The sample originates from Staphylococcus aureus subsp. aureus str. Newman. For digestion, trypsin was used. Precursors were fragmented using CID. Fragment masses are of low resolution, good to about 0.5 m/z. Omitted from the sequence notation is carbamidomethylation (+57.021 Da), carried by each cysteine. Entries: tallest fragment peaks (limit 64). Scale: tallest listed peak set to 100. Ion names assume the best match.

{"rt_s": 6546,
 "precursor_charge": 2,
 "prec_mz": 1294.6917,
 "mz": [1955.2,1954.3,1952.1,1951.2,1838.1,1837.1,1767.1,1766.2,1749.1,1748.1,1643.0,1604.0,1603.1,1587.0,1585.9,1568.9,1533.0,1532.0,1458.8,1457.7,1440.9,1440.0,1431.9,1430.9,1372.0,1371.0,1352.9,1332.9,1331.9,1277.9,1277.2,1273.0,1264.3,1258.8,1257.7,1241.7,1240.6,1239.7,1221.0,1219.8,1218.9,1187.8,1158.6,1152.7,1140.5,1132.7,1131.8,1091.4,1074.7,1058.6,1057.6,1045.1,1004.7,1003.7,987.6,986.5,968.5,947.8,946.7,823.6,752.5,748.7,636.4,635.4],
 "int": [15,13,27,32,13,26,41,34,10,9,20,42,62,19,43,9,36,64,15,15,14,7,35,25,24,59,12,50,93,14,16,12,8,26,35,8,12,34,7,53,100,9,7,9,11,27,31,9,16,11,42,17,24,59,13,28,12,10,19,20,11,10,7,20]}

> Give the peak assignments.
635.4 y_5, 748.7 y_6 +I, 946.7 y_8 +PT, 1003.7 y_9 +G, 1074.7 y_10 +A, 1131.8 y_11 +G, 1218.9 y_12 +S, 1331.9 y_13 +I, 1430.9 y_14 +V, 1532.0 y_15 +T, 1603.1 y_16 +A, 1766.2 y_17 +Y, 1837.1 y_18 +A, 1951.2 y_19 +N, 1187.8 y_23²⁺, 752.5 b_7, 823.6 b_8 +A, 986.5 b_9 +Y, 1057.6 b_10 +A, 1158.6 b_11 +T, 1257.7 b_12 +V, 1457.7 b_14 +IS, 1585.9 b_16 +GA, 1643.0 b_17 +G, 1748.1 y_17-H2O, 968.5 b_9-H2O, 1140.5 b_11-H2O, 1239.7 b_12-H2O, 1440.0 b_14-H2O, 1568.9 b_16-NH3, 636.4 y_5+i, 947.8 y_8+i, 987.6 b_9+i, 1004.7 y_9+i, 1058.6 b_10+i, 1132.7 y_11+i, 1219.8 y_12+i, 1240.6 b_12-H2O+i, 1258.8 b_12+i, 1332.9 y_13+i, 1458.8 b_14+i, 1533.0 y_15+i, 1587.0 b_16+i, 1604.0 y_16+i, 1749.1 y_17-H2O+i, 1767.1 y_17+i, 1838.1 y_18+i, 1952.1 y_19+i

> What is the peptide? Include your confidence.
TIASQHNAYATVISGAGPTILIFSR (0.99)

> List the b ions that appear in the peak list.
b7, b8, b9, b10, b11, b12, b14, b16 and b17.

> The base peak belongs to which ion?
Assignment for m/z 1218.9: y_12, i.e. the last 12 residues (SGAGPTILIFSR), charge 1+.

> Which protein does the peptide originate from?
Homoserine kinase (thrB, A6QGN2), residues 243 to 267.

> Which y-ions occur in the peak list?
y5, y6, y8, y9, y10, y11, y12, y13, y14, y15, y16, y17, y18, y19 and y23.